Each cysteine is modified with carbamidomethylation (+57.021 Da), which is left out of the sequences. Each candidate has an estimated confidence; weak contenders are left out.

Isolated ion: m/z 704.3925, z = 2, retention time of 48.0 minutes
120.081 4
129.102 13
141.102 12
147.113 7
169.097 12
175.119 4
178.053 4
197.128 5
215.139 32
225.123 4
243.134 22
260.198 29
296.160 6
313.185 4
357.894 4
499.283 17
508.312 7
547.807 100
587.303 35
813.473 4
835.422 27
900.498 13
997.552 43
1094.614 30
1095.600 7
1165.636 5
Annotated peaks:
- y_1, 147.113
- y_2, 260.198
- y_5, 587.303
- y_7, 813.473
- y_8, 900.498
- y_9, 997.552
- y_9^2, 499.283
- y_10, 1094.614
- y_10^2, 547.807
- y_11, 1165.636
- b_2, 243.134
- y_1-H2O, 129.102
- b_2-H2O, 225.123
- b_3-H2O, 296.160
- a_2, 215.139
- internal-AP-CO, 141.102
- internal-AP, 169.097
- internal-PPSLL, 508.312
Plausible peptides:
  EIAPPSLLPDDLK - almost certain, 99%
PTMs: none; Formula: C64H106N14O21; Matched intensity: 87%; Backbone bonds with an ion: 8 of 12; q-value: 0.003; Termini: one end was not made by the enzyme

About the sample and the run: Organism(s): Amycolatopsis mediterranei S699. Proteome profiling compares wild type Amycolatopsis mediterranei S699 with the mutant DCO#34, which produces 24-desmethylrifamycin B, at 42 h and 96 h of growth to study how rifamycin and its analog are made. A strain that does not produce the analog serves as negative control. Conditions of this sample: material: cells. The peptides result from digestion with trypsin. The instrument in this experiment was Q Exactive.